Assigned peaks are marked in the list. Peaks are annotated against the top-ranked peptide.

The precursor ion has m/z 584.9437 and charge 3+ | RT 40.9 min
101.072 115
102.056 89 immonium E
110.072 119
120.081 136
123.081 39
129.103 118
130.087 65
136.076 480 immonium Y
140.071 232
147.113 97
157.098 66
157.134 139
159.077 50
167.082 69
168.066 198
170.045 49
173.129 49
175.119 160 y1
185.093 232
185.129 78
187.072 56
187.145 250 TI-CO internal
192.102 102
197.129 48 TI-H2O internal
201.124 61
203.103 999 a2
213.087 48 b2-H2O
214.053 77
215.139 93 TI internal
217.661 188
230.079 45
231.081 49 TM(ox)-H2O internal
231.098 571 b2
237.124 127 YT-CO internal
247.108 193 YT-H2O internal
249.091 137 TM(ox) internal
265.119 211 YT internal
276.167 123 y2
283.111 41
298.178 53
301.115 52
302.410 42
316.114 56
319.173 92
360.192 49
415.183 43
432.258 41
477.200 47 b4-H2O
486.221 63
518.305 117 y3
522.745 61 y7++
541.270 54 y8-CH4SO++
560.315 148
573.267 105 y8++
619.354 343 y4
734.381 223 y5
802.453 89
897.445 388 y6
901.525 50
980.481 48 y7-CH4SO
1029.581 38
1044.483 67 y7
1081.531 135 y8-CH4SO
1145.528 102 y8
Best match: TEYTITM(ox)YDTK(gg)TR [99%]
PTMs: oxidation on M7 and a diglycine remnant of ubiquitin on K11
Molecular formula: C74H117N19O28S
Bonds covered: 9 of 12
Protein's organism: Homo sapiens
Measured neutral mass: 1751.809 Da
Residues whose order the peaks leave open: T1-E2, Y3-I5

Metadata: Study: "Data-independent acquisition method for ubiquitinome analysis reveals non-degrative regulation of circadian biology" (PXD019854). The origin of the sample is Homo sapiens. Sample details: strain: U2OS; material: cells; treatment: MG132 (proteasome inhibitor); dose: 10 µM; time: 4 h; medium: DMEM with 10% fetal bovine serum; extract: diGly (K-ε-GG) antibody enrichment; fraction: pool P1. Digestion was done with trypsin. Fragmentation: HCD; instrument: Q Exactive.